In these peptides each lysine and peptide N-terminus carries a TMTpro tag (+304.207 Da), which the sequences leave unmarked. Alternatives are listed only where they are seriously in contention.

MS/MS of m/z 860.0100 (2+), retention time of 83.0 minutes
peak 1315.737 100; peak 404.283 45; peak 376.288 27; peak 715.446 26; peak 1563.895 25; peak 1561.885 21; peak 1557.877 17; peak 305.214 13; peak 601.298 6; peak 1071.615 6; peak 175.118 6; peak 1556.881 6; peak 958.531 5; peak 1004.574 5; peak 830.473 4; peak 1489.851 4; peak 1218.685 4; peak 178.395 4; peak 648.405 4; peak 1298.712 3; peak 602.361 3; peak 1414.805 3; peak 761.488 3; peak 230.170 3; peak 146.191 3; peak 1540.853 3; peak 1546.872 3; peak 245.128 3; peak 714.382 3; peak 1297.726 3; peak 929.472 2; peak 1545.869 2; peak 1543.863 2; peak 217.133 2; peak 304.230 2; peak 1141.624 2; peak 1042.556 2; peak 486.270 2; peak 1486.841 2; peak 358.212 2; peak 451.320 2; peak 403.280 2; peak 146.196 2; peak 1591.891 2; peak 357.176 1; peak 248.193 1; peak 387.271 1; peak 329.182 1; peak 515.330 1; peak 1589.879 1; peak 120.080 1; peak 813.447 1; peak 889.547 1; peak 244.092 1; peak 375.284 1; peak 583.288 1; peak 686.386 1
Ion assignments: 175.118: y1 | 387.271: y3 | 515.330: y4 | 602.361: y5 | 715.446: y6 | 830.473: y7 | 958.531: y8 | 1071.615: y9 | 1218.685: y10 | 1315.737: y11 | 404.283: b1 | 648.405: b3 | 761.488: b4 | 889.547: b5 | 1004.574: b6 | 813.447: y7-NH3 | 1297.726: y11-H2O | 1298.712: y11-NH3 | 376.288: a1 | 217.133: internal-PF-CO | 244.092: internal-QD | 245.128: internal-PF | 329.182: internal-ISQ | 357.176: internal-LQD | 358.212: internal-PFL | 486.270: internal-PFLQ | 601.298: internal-PFLQD | 714.382: internal-PFLQDI | 120.080: Imm-F | 305.214: intact tag
Best hit: VPFLQDISQLVR
Estimated probability: 0.99
Chemical formula: C73[13C]7H132N18[15N]2O21
Calculated monoisotopic mass: 1718.0051 Da
Precursor error: +0.2 ppm
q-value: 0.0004
Protein: eIF-2-alpha kinase activator GCN1 (GCN1, P33892)
Measured neutral mass: 1718.005 Da
Residues the ladder does not order: L10-V11

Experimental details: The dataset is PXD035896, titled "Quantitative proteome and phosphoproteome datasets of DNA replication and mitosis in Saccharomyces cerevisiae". Organism: Saccharomyces cerevisiae. Sample details: strain: W303; material: cells; genotype: wild type; medium: YEPD (yeast extract, peptone, glucose); method: TMT isobaric labelling. Proteolytic enzyme: trypsin. Fragmentation mode: HCD.